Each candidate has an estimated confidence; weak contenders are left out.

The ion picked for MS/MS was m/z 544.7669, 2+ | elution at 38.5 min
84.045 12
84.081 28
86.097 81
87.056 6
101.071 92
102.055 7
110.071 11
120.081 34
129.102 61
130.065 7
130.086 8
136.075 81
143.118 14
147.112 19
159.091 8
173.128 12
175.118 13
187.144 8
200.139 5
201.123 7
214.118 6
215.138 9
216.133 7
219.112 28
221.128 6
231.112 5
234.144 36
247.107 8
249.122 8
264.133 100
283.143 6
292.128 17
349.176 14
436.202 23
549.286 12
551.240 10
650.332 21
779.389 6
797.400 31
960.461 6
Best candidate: [Carbamidomethyl]-AYFTLSDSK (probable, 85%)
Mods: carbamidomethylation on the N-terminus
Molecular formula: C49H73N11O17
Calculated monoisotopic mass: 1087.5186 Da
Matched intensity: 82%
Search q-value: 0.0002
Protein's organism: Phaeodactylum tricornutum
Measured neutral mass: 1087.519 Da
Order not shown by the fragments: S6-D7
Peaks accounted for: 84.081 [Imm-K-NH3] | 86.097 [Imm-L/I] | 101.071 [a1] | 120.081 [Imm-F] | 129.102 [y1-H2O] | 130.086 [y1-NH3] | 136.075 [Imm-Y] | 147.112 [y1] | 173.128 [int LS-CO] | 187.144 [int TL-CO] | 201.123 [int LS] | 215.138 [int TL] | 216.133 [y2-H2O] | 221.128 [int FT-CO] | 231.112 [int FT-H2O] | 234.144 [y2] | 249.122 [int FT] | 264.133 [a2] | 292.128 [b2] | 436.202 [y4] | 549.286 [y5] | 650.332 [y6] | 779.389 [y7-H2O] | 797.400 [y7] | 960.461 [y8]

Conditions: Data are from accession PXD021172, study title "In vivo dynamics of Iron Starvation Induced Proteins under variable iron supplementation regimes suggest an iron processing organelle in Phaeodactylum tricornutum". Source organism: Phaeodactylum tricornutum. Sample conditions: material: cells. The proteins had been digested by trypsin. Instrument: Q Exactive Plus.